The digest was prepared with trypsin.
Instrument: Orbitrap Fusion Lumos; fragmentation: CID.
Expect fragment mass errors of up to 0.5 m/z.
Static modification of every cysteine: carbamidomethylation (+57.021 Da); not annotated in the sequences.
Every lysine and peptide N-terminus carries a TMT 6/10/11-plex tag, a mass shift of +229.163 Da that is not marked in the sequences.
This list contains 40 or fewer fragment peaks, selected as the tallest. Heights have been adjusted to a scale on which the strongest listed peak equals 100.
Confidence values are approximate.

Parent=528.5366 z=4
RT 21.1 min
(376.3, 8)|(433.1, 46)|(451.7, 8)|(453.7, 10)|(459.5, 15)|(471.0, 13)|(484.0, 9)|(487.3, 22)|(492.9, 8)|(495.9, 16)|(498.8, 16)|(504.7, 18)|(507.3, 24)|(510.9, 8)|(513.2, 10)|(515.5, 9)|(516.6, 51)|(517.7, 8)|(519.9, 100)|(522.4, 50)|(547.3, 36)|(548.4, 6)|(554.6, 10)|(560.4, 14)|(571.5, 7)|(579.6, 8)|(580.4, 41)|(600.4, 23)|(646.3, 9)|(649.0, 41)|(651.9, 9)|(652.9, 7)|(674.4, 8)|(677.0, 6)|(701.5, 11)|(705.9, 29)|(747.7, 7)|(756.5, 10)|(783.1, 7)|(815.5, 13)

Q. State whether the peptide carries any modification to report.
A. None to report.

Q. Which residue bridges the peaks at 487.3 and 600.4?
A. The two peaks differ by 113.1; this matches leucine or isoleucine (L/I), residue mass 113.1.

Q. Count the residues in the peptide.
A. 15 residues.

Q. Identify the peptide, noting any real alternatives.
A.
1. VSALTNHDREPDNGK, firm, 99%

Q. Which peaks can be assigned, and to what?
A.
ion	m/z
y1	376.3
y9+++ or y2	433.1
b3	487.3
y3	547.3
y3 13C	548.4
y8++	580.4
b4	600.4
y9++	649.0
b10++	677.0
b5	701.5
y10++	705.9
y11++	756.5
b12++	783.1
b6	815.5